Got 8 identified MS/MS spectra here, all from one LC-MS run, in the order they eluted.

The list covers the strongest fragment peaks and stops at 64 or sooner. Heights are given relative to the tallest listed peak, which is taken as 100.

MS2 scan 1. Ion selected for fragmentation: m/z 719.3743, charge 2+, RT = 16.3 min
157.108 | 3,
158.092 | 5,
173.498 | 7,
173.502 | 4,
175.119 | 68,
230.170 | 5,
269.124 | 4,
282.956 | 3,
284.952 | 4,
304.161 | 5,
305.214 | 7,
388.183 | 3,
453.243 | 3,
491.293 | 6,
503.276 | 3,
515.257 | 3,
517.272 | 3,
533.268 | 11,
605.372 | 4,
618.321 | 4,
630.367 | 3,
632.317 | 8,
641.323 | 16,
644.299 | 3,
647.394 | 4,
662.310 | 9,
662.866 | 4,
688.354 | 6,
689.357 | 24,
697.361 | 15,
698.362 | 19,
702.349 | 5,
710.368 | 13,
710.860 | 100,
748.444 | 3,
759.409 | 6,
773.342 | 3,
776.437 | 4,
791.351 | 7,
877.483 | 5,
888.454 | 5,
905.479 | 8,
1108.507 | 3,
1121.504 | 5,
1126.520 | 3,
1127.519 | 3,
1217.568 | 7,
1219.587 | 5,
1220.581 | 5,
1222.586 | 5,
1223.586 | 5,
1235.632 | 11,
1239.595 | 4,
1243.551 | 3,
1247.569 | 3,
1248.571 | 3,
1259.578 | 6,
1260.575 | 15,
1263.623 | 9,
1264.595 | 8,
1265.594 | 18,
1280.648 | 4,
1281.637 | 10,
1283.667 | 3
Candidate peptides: {"(+304.21)-WREEQTER": 0.99}
Chemical formula: C55[13C]7H97N17[15N]2O20
Theoretical neutral mass: 1436.7333 Da
Order taken from the database: none
Fragment matches:
| m/z | ion |
|---|---|
| 175.119 | y1 |
| 304.161 | y2 |
| 533.268 | y4 |
| 662.310 | y5 |
| 791.351 | y6 |
| 491.293 | b1 |
| 647.394 | b2 |
| 776.437 | b3 |
| 905.479 | b4 |
| 453.243 | b4²⁺ |
| 517.272 | b5²⁺ |
| 1263.623 | b7 |
| 632.317 | b7²⁺ |
| 157.108 | y1-H2O |
| 158.092 | y1-NH3 |
| 388.183 | y3-NH3 |
| 515.257 | y4-H2O |
| 644.299 | y5-H2O |
| 773.342 | y6-H2O |
| 630.367 | b2-NH3 |
| 759.409 | b3-NH3 |
| 888.454 | b4-NH3 |
| 748.444 | a3 |
| 877.483 | a4 |
| 1235.632 | a7 |
| 710.368 | p-H2O²⁺ |
| 710.860 | p-NH3²⁺ |
| 305.214 | whole tag |

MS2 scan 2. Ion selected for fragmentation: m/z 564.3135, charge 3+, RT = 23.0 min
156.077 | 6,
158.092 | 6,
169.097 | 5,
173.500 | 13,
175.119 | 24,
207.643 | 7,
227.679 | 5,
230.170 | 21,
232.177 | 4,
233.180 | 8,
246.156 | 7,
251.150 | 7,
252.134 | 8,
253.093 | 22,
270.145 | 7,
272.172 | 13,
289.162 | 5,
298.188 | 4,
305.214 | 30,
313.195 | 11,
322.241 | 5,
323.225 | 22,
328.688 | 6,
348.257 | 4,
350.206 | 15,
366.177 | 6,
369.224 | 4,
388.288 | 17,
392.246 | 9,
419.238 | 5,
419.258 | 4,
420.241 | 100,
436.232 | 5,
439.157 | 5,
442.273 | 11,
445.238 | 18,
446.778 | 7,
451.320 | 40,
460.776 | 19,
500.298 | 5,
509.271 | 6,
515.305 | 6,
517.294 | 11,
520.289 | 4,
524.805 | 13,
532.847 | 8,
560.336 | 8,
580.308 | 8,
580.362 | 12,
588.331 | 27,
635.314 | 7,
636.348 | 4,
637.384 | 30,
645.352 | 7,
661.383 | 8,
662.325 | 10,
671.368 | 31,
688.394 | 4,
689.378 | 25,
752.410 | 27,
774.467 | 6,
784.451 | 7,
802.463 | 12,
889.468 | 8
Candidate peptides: {"(+304.21)-DPATLHDGEK(+304.21)": 0.99}
Chemical formula: C61[13C]14H121N15[15N]4O24
Theoretical neutral mass: 1689.9183 Da
Order taken from the database: none
Fragment matches:
| m/z | ion |
|---|---|
| 451.320 | y1 |
| 580.362 | y2 |
| 637.384 | y3 |
| 752.410 | y4 |
| 889.468 | y5 |
| 445.238 | y5²⁺ |
| 636.348 | y9²⁺ |
| 420.241 | b1 |
| 517.294 | b2 |
| 588.331 | b3 |
| 689.378 | b4 |
| 802.463 | b5 |
| 436.232 | y5-H2O²⁺ |
| 671.368 | b4-H2O |
| 784.451 | b5-H2O |
| 392.246 | a1 |
| 560.336 | a3 |
| 661.383 | a4 |
| 774.467 | a5 |
| 169.097 | internal PA |
| 251.150 | internal LH |
| 252.134 | internal PAT-H2O |
| 253.093 | internal HD |
| 270.145 | internal PAT |
| 366.177 | internal LHD |
| 439.157 | internal HDGE |
| 520.289 | internal PATLH |
| 635.314 | internal PATLHD |
| 305.214 | whole tag |

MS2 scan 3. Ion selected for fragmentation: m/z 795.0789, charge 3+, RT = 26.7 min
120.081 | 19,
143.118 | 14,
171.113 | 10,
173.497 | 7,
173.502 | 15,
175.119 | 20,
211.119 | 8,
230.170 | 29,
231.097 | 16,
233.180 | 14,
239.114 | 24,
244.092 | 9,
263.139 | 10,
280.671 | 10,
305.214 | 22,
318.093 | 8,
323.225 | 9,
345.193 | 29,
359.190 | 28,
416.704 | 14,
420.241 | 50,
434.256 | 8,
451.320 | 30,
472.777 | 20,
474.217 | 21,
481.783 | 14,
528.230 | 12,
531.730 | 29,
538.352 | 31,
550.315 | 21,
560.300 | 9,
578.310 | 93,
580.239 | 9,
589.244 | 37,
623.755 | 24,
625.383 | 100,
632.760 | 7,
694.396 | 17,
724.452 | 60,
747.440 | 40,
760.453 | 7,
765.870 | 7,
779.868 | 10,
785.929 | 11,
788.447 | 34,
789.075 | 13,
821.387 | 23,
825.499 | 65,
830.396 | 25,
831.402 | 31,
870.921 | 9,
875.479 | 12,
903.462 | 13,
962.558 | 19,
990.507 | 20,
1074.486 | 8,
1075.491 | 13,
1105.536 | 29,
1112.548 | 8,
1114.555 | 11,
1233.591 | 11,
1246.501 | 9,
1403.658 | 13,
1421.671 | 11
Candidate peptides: {"(+304.21)-DGTPLSDDQSTHTVSSK(+304.21)": 0.99}
Chemical formula: C87[13C]14H165N23[15N]4O38
Theoretical neutral mass: 2382.2160 Da
Order taken from the database: G2-T3, P4-L5, S10-T11
Fragment matches:
| m/z | ion |
|---|---|
| 451.320 | y1 |
| 538.352 | y2 |
| 625.383 | y3 |
| 724.452 | y4 |
| 825.499 | y5 |
| 962.558 | y6 |
| 481.783 | y6²⁺ |
| 903.462 | y14²⁺ |
| 420.241 | b1 |
| 578.310 | b3 |
| 788.447 | b5 |
| 875.479 | b6 |
| 990.507 | b7 |
| 1105.536 | b8 |
| 1233.591 | b9 |
| 1421.671 | b11 |
| 779.868 | b12²⁺ |
| 830.396 | b13²⁺ |
| 472.777 | y6-H2O²⁺ |
| 560.300 | b3-H2O |
| 1403.658 | b11-H2O |
| 821.387 | b13-H2O²⁺ |
| 870.921 | b14-H2O²⁺ |
| 550.315 | a3 |
| 760.453 | a5 |
| 789.075 | p-H2O³⁺ |
| 211.119 | internal TH-CO |
| 239.114 | internal TH |
| 244.092 | internal DQ |
| 318.093 | internal SDD |
| 528.230 | internal PLSDD |
| 305.214 | whole tag |

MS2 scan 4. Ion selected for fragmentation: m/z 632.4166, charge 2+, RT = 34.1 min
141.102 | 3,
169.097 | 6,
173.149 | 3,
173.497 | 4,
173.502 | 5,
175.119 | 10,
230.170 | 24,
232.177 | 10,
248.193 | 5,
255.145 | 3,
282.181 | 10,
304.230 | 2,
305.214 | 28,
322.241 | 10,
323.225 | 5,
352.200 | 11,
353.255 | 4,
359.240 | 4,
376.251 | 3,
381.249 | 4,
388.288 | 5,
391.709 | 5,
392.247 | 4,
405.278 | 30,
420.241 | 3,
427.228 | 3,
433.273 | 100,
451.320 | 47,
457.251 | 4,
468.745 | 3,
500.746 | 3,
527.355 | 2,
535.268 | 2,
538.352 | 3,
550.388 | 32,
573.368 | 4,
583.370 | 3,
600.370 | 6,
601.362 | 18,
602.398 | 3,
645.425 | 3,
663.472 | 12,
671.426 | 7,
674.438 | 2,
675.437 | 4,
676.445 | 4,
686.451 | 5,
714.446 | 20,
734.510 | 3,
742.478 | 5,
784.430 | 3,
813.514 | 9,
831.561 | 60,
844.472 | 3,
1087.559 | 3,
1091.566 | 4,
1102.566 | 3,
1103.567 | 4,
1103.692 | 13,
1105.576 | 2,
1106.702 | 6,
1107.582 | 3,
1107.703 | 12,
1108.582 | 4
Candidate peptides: {"(+304.21)-AGPALVK(+304.21)": 0.99}
Chemical formula: C46[13C]14H104N10[15N]4O14
Theoretical neutral mass: 1262.8208 Da
Order taken from the database: none
Fragment matches:
| m/z | ion |
|---|---|
| 451.320 | y1 |
| 550.388 | y2 |
| 663.472 | y3 |
| 734.510 | y4 |
| 831.561 | y5 |
| 376.251 | b1 |
| 433.273 | b2 |
| 601.362 | b4 |
| 714.446 | b5 |
| 813.514 | b6 |
| 405.278 | a2 |
| 573.368 | a4 |
| 686.451 | a5 |
| 141.102 | internal PA-CO |
| 169.097 | internal PA |
| 282.181 | internal PAL |
| 381.249 | internal PALV |
| 305.214 | whole tag |

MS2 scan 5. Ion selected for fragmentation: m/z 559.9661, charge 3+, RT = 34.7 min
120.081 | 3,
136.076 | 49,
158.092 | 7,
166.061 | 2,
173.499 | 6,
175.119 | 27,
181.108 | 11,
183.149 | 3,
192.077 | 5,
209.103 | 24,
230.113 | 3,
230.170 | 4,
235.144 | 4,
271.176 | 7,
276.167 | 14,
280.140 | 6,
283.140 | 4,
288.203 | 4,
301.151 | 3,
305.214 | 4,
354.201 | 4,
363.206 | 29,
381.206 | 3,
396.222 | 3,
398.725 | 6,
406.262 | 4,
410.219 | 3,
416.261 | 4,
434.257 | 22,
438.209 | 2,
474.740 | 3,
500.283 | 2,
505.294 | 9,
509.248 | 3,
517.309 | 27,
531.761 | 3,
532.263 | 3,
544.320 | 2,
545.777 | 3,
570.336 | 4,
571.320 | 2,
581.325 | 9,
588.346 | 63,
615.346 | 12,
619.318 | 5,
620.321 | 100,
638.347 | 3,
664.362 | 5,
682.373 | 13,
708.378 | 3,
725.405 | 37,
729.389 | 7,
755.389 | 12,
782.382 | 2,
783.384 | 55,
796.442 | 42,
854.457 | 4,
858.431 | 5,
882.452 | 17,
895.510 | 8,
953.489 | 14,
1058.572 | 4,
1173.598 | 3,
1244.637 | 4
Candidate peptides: {"(+304.21)-EADYVAHATQLR": 0.99}
Chemical formula: C67[13C]7H117N19[15N]2O23
Theoretical neutral mass: 1676.8807 Da
Order taken from the database: none
Fragment matches:
| m/z | ion |
|---|---|
| 175.119 | y1 |
| 288.203 | y2 |
| 416.261 | y3 |
| 517.309 | y4 |
| 588.346 | y5 |
| 725.405 | y6 |
| 363.206 | y6²⁺ |
| 796.442 | y7 |
| 398.725 | y7²⁺ |
| 895.510 | y8 |
| 1058.572 | y9 |
| 1173.598 | y10 |
| 1244.637 | y11 |
| 434.257 | b1 |
| 505.294 | b2 |
| 620.321 | b3 |
| 783.384 | b4 |
| 882.452 | b5 |
| 953.489 | b6 |
| 545.777 | b7²⁺ |
| 158.092 | y1-NH3 |
| 271.176 | y2-NH3 |
| 500.283 | y4-NH3 |
| 570.336 | y5-H2O |
| 571.320 | y5-NH3 |
| 708.378 | y6-NH3 |
| 354.201 | y6-H2O²⁺ |
| 406.262 | a1 |
| 755.389 | a4 |
| 854.457 | a5 |
| 181.108 | internal AH-CO |
| 209.103 | internal AH |
| 230.113 | internal TQ |
| 280.140 | internal AHA |
| 283.140 | internal ATQ-H2O |
| 301.151 | internal ATQ |
| 438.209 | internal HATQ |
| 136.076 | imm Y |
| 305.214 | whole tag |

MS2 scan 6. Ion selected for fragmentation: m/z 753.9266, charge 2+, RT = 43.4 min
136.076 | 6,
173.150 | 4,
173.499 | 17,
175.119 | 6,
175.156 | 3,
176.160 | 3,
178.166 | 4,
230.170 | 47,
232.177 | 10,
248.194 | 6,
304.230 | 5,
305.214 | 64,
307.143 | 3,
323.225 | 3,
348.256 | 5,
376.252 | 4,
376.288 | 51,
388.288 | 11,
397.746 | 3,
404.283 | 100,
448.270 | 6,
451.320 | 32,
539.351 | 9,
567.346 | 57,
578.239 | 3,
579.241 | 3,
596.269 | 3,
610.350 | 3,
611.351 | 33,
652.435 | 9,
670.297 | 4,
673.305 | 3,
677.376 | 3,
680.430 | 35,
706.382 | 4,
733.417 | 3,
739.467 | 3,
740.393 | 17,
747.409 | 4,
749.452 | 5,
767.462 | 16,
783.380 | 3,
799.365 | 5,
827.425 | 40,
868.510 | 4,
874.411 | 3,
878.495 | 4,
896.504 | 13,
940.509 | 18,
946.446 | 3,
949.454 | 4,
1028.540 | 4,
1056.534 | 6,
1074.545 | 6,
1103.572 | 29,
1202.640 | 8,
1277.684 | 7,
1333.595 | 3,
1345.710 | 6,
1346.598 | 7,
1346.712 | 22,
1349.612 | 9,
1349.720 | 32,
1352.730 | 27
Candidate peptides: {"(+304.21)-VYLSEC(+57.02)K(+304.21)": 0.99}
Chemical formula: C55[13C]14H113N11[15N]4O19S
Theoretical neutral mass: 1505.8409 Da
Order taken from the database: none
Fragment matches:
| m/z | ion |
|---|---|
| 451.320 | y1 |
| 611.351 | y2 |
| 740.393 | y3 |
| 827.425 | y4 |
| 940.509 | y5 |
| 1103.572 | y6 |
| 404.283 | b1 |
| 567.346 | b2 |
| 680.430 | b3 |
| 767.462 | b4 |
| 896.504 | b5 |
| 1056.534 | b6 |
| 749.452 | b4-H2O |
| 878.495 | b5-H2O |
| 376.288 | a1 |
| 539.351 | a2 |
| 652.435 | a3 |
| 739.467 | a4 |
| 868.510 | a5 |
| 1028.540 | a6 |
| 136.076 | imm Y |
| 305.214 | whole tag |

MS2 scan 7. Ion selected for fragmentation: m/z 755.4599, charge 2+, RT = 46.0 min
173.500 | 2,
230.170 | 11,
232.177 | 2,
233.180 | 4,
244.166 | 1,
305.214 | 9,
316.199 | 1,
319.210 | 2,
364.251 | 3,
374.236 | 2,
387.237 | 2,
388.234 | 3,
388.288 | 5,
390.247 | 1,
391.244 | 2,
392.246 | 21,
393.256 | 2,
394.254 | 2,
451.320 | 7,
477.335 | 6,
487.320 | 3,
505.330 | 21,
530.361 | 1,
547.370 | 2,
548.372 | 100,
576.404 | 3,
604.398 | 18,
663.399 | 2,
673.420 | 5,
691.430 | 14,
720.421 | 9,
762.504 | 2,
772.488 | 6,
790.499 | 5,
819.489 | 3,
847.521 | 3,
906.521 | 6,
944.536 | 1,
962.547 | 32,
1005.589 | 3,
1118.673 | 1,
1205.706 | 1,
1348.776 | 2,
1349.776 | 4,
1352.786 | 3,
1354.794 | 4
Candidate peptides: {"(+304.21)-SIVSVGDPK(+304.21)": 0.99}
Chemical formula: C55[13C]14H118N12[15N]4O20
Theoretical neutral mass: 1508.9059 Da
Order taken from the database: none
Fragment matches:
| m/z | ion |
|---|---|
| 451.320 | y1 |
| 548.372 | y2 |
| 663.399 | y3 |
| 720.421 | y4 |
| 819.489 | y5 |
| 906.521 | y6 |
| 1005.589 | y7 |
| 1118.673 | y8 |
| 392.246 | b1 |
| 505.330 | b2 |
| 604.398 | b3 |
| 691.430 | b4 |
| 790.499 | b5 |
| 847.521 | b6 |
| 962.547 | b7 |
| 530.361 | y2-H2O |
| 487.320 | b2-H2O |
| 673.420 | b4-H2O |
| 772.488 | b5-H2O |
| 944.536 | b7-H2O |
| 364.251 | a1 |
| 477.335 | a2 |
| 576.404 | a3 |
| 762.504 | a5 |
| 305.214 | whole tag |

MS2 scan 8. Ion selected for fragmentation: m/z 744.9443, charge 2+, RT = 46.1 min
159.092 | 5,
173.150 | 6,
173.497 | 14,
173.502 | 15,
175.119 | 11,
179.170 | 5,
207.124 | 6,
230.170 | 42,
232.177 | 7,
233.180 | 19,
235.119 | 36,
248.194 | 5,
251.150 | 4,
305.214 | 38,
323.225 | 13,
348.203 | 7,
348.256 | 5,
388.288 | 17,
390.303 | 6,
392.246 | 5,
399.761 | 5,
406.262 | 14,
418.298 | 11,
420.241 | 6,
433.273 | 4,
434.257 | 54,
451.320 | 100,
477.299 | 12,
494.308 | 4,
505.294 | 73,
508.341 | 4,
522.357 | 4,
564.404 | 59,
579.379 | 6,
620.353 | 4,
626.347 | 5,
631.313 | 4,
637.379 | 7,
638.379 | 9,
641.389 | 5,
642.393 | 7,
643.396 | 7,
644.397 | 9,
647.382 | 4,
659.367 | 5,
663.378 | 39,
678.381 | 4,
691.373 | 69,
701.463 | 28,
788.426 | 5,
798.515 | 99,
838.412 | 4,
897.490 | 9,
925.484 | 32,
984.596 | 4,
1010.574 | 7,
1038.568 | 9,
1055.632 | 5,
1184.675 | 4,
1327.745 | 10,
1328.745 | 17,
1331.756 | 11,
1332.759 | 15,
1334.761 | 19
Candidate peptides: {"(+304.21)-EAWPHIK(+304.21)": 0.99}
Chemical formula: C58[13C]14H111N13[15N]4O16
Theoretical neutral mass: 1487.8746 Da
Order taken from the database: none
Fragment matches:
| m/z | ion |
|---|---|
| 451.320 | y1 |
| 564.404 | y2 |
| 701.463 | y3 |
| 798.515 | y4 |
| 399.761 | y4²⁺ |
| 984.596 | y5 |
| 1055.632 | y6 |
| 434.257 | b1 |
| 505.294 | b2 |
| 691.373 | b3 |
| 788.426 | b4 |
| 925.484 | b5 |
| 1038.568 | b6 |
| 406.262 | a1 |
| 477.299 | a2 |
| 663.378 | a3 |
| 897.490 | a5 |
| 1010.574 | a6 |
| 207.124 | internal PH-CO |
| 235.119 | internal PH |
| 251.150 | internal HI |
| 348.203 | internal PHI |
| 159.092 | imm W |
| 305.214 | whole tag |

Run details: Material from Rattus norvegicus was analysed. Sample conditions: material: whole brain. The proteins had been digested by trypsin. Note that the data were acquired on Orbitrap Fusion with HCD fragmentation.